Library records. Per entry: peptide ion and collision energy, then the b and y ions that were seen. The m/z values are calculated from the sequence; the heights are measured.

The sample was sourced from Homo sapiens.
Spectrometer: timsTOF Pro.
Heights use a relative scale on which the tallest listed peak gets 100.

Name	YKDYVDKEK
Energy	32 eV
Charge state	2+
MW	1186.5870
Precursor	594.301
m/e;norm. int.;Ion
404.250;18;y3
407.193;92;b3
519.277;84;y4
618.346;92;y5
781.409;50;y6
896.436;100;y7
1024.531;58;y8

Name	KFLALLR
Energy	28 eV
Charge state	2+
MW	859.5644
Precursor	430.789
m/e;norm. int.;Ion
276.171;59;b2
401.287;62;y3
472.324;87;y4
585.408;100;y5
686.460;51;b6
732.477;56;y6

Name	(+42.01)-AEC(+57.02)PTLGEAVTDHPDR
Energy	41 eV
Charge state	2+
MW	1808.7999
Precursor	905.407
m/e;norm. int.;Ion
387.199;58;y3
403.128;96;b3
524.258;75;y4
601.229;82;b5
714.313;100;b6
740.332;45;y6
839.401;100;y7
900.377;91;b8
910.438;57;y8
971.414;23;b9
1096.502;64;y10
1171.530;18;b11
1209.586;48;y11
1310.634;8;y12
1407.686;15;y13
1423.616;44;b13

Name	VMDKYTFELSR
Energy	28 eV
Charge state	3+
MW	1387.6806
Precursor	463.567
m/e;norm. int.;Ion
262.151;52;y2
375.235;62;y3
504.278;92;y4
651.346;82;y5
738.349;25;b6
752.394;67;y6
885.417;35;b7
915.457;100;y7
1043.552;26;y8
1158.579;28;y9

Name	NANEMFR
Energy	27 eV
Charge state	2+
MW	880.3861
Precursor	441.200
m/e;norm. int.;Ion
453.228;61;y3
582.270;100;y4
696.313;89;y5
707.282;67;b6
767.350;68;y6

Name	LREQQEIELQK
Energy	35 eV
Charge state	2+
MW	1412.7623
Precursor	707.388
m/e;norm. int.;Ion
784.395;59;b6
897.479;86;b7
1015.542;77;y8
1026.521;100;b8
1139.605;39;b9
1267.664;55;b10

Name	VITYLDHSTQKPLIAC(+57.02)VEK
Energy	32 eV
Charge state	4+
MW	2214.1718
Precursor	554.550
m/e;norm. int.;Ion
465.260;56;y8++
529.307;38;y9++
535.254;100;y4
606.292;55;y5
643.860;45;y11++
705.382;60;b6
719.376;77;y6
755.906;70;y13++
813.419;92;y14++
832.460;45;y7
842.441;52;b7
929.473;70;b8
929.512;65;y8
951.493;76;y16++
1057.607;50;y9
1185.666;50;y10
1373.746;40;y12

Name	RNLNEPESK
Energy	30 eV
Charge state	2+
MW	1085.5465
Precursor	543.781
m/e;norm. int.;Ion
234.145;59;y2
384.235;48;b3
460.240;49;y4
498.278;57;b4
627.321;100;b5
724.374;51;b6
853.416;42;b7
940.448;47;b8

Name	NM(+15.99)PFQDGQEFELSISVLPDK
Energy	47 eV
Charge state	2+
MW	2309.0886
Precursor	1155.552
m/e;norm. int.;Ion
262.086;38;b2
359.193;56;y3
472.277;100;y4
506.207;44;b4
571.345;63;y5
634.265;31;b5
658.377;66;y6
749.292;49;b6
858.493;32;y8
971.577;37;y9
1100.620;32;y10
1339.526;48;b11
1376.731;56;y12
1539.642;79;b13
1676.838;35;y15

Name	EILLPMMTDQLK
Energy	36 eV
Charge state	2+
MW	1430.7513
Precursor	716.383
m/e;norm. int.;Ion
356.218;100;b3
388.255;79;y3
604.330;45;y5
866.411;44;y7
963.464;69;y8
1076.548;40;y9
1189.632;6;y10

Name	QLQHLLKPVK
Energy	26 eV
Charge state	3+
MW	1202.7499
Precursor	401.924
m/e;norm. int.;Ion
246.181;82;y2
343.234;100;y3
367.221;68;b6++
417.782;82;y7++
471.329;52;y4
507.267;64;b4
584.413;60;y5
620.352;91;b5
697.497;65;y6

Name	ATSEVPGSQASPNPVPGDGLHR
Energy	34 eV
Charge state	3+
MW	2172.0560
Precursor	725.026
m/e;norm. int.;Ion
376.196;98;y7++
389.167;40;b4
482.283;27;y4
488.235;37;b5
579.804;100;y11++
585.288;22;b6
597.310;47;y5
623.320;56;y12++
642.309;21;b7
654.332;54;y6
722.868;66;y14++
729.341;13;b8
751.385;62;y7
843.421;56;y17++
857.400;22;b9
947.506;24;y9
1000.993;58;y20++
1015.469;40;b11
1158.601;74;y11
1316.671;29;y13

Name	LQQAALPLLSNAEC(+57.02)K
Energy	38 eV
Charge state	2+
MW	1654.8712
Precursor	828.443
m/e;norm. int.;Ion
370.208;50;b3
441.246;100;b4
512.283;46;b5
625.367;39;b6
708.298;42;y6
821.382;55;y7
934.466;48;y8
1031.519;44;y9
1035.620;19;b10
1144.603;34;y10
1215.640;67;y11
1286.677;20;y12

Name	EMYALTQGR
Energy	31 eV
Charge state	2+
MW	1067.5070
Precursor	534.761
m/e;norm. int.;Ion
360.199;100;y3
461.247;15;y4
574.331;66;y5
645.368;68;y6
808.431;37;y7